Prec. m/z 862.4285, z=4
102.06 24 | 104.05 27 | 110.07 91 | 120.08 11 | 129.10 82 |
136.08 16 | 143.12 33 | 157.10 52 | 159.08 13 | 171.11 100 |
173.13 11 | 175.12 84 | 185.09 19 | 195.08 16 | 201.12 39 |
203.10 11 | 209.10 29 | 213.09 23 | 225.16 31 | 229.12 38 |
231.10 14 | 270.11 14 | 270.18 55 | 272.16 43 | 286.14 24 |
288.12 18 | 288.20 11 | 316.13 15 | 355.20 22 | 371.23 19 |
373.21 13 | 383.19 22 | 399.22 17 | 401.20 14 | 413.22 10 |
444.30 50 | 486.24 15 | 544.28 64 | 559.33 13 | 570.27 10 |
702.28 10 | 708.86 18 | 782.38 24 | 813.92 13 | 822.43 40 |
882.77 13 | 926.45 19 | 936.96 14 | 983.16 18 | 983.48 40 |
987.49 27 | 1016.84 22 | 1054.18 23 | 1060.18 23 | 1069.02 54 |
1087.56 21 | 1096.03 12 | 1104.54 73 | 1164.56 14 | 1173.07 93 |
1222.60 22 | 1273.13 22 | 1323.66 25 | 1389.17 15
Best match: LGVETGLMTTVHAYTNDQVLTDVYHEDLRR
Match confidence: very high
Modifications: none; Elemental formula: C149H236N42O50S; Theoretical neutral mass: 3445.6936 Da; Precursor mass error: -2.5 ppm; Explained intensity: 89%; From protein: Glyceraldehyde-3-phosphate dehydrogenase (gap, A0ABR4R983); Location: 171-200; Taxon: Bordetella bronchiseptica; Precursor neutral mass: 3445.685 Da
Ions assigned:
102.06	E immonium
104.05	M immonium
110.07	H immonium
129.10	int GV-CO
136.08	Y immonium
143.12	a2+
157.10	int GV
159.08	int TG
171.11	b2+
173.13	int TV-CO
175.12	y1+
185.09	int TT-H2O
201.12	int TV
203.10	int TT
209.10	int HA
213.09	int ET-H2O
229.12	int VE
231.10	int ET
270.11	int ETG-H2O
270.18	b3+
272.16	int TGL
286.14	int GVE
288.12	int ETG
371.23	a4+
399.22	b4+
401.20	int ETGL
413.22	y6++
444.30	y3+
486.24	y7-NH3++
544.28	y8++
559.33	y4+
708.86	y11++
782.38	y19+++
813.92	y13-NH3++
822.43	y13++
882.77	y22+++
926.45	y23+++
936.96	y15++
983.16	y25+++
983.48	y25+++ isotope
987.49	y16++
1016.84	y26+++
1069.02	y17++
1087.56	y8+
1096.03	y18-NH3++
1104.54	y18++
1164.56	y19-NH3++
1173.07	y19++
1222.60	y20++
1273.13	y21++
1323.66	y22++
1389.17	y23++

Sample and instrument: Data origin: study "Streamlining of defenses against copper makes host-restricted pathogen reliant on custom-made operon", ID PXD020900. Sample from Bordetella bronchiseptica. Sample conditions: material: cells; medium: Stainer-Scholte medium. The digesting enzyme was trypsin. Recorded on Q Exactive.